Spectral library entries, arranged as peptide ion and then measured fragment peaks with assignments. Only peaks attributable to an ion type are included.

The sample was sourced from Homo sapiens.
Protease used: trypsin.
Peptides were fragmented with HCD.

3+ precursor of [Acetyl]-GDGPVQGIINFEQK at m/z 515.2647
101.071 669 Imm-Q
102.055 250 Imm-E
120.081 735 Imm-F
129.102 492 y1-H2O
130.086 208 y1-NH3
143.117 257 internal GI-CO
147.112 342 y1
155.082 211 internal GP
171.113 195 internal GI
186.086 116 internal QG
228.133 190 internal VQ
258.146 186 y2-NH3
272.088 244 b3
275.172 314 y2
351.131 377 b4-H2O
369.141 420 b4
386.204 212 y3-H2O
404.214 289 y3
440.215 317 a5
450.201 195 b5-H2O
468.213 364 b5
551.281 503 y4
635.283 203 b7-H2O
648.298 109 y5-NH3
653.292 375 b7
665.326 982 y5
778.413 999 y6
948.513 509 y8
Certainty: 0.99

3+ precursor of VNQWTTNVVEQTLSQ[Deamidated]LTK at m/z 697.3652
101.072 258 Imm-Q
102.055 192 Imm-E
129.103 917 y1-H2O
130.087 554 y1-NH3
147.113 725 y1
159.091 306 Imm-W
186.125 174 a2
214.118 225 b2
248.160 769 y2
342.179 301 b3
528.254 218 b4
577.321 999 y5
690.399 560 y6
791.450 877 y7
844.410 245 b7
902.485 195 y8-NH3
1030.544 223 y9-H2O
1048.560 252 y9
Certainty: 0.99

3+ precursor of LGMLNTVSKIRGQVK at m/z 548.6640
129.104 111 y1-H2O
130.088 53 y1-NH3
143.119 49 a2
147.114 118 y1
161.075 23 internal GM-CO
171.114 135 b2
188.105 29 internal NT-CO
189.071 91 internal GM
216.099 41 internal NT
217.138 176 internal ML-CO
228.137 58 internal LN
245.134 34 internal ML
302.155 192 b3
329.185 29 internal LNT
431.264 37 y4
448.283 55 y12^3
458.294 122 y8^2
491.961 42 y13^3
507.831 92 y9^2
510.966 46 y14^3
558.349 262 y10^2
606.362 38 y11-H2O^2
606.866 166 y11-NH3^2
615.375 703 y11^2
663.407 145 y12-NH3^2
671.916 583 y12^2
700.455 112 y6
737.437 306 y13^2
756.942 96 y14-H2O^2
765.947 805 y14^2
766.449 999 y14^2 13C
828.557 34 y7
915.576 354 y8
1014.649 117 y9
1097.695 38 y10-H2O
1115.693 53 y10
Certainty: 0.99

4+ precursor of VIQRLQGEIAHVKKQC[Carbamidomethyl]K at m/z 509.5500
101.072 171 Imm-Q
102.055 123 Imm-E
110.072 996 Imm-H
129.103 999 y1-H2O
130.087 155 y1-NH3
147.113 165 y1
185.165 544 a2
213.159 93 b2
307.144 117 y2
322.187 31 internal IAH
417.190 49 y3-H2O
418.174 39 y3-NH3
435.204 41 y3
464.262 46 y7^2
499.784 34 y8^2
563.297 174 y4
565.646 46 y14^3
608.344 176 y15^3
608.679 256 y15^3 13C
646.032 106 y16^3
691.393 224 y5
790.452 141 y6
927.515 92 y7
Certainty: 0.90

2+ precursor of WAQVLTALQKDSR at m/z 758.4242
158.096 84 y1-NH3
159.093 161 Imm-W
175.120 224 y1
200.104 67 internal AQ
200.141 64 internal QV-CO
228.136 62 internal QV
230.131 93 a2
258.126 145 b2
262.153 999 y2
299.173 62 internal AQV
341.221 48 internal QVL
369.159 68 b3-NH3
377.181 74 y3
386.185 344 b3
457.260 67 a4
468.230 55 b4-NH3
485.255 99 b4
505.275 68 y4
633.338 113 y5
746.422 235 y6
817.457 262 y7
918.504 601 y8
1031.591 552 y9
1130.662 217 y10
1254.687 54 b11
1258.724 66 y11
Certainty: 0.99